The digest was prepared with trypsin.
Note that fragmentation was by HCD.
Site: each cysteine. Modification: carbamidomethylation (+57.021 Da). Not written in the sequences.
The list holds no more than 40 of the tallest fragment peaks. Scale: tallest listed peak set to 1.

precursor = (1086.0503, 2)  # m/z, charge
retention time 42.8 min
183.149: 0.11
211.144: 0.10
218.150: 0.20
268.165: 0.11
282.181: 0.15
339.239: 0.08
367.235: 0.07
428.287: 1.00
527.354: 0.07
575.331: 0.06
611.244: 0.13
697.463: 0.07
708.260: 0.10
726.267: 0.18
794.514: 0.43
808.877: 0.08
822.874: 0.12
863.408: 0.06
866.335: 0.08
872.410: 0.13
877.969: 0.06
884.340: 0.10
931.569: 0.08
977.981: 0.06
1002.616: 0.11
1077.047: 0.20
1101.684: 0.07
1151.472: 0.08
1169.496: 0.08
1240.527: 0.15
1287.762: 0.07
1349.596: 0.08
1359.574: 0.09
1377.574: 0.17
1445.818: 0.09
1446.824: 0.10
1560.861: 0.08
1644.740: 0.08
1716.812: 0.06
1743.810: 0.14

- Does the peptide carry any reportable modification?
  No, there is none to report.

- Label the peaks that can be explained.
  428.287	y4
794.514	y8
218.150	y2
1077.047	parent-H2O++
726.267	b7
1377.574	b13
282.181	internal PLA
1240.527	b12
1743.810	b17
872.410	b17++
611.244	b6
822.874	b16++
183.149	internal PL-CO
1002.616	y10
268.165	internal PGL
708.260	b7-H2O
884.340	b9
211.144	internal PL
1446.824	y14 13C
1445.818	y14
1359.574	b13-H2O
1169.496	b11
1644.740	b16
1349.596	a13
866.335	b9-H2O
1151.472	b11-H2O
931.569	y9
1560.861	y15
527.354	y5
367.235	internal PGLV
697.463	y7
1287.762	y12
1101.684	y11
863.408	b17-H2O++
877.969	y17++

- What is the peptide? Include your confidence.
  EATDGHDGTWVAHPGLVPLAK
Conf.: confident, 99%

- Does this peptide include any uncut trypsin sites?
  Missed sites: 0.

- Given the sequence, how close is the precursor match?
  The calculated m/z comes out at 1086.0476, for an error of +2.5 ppm.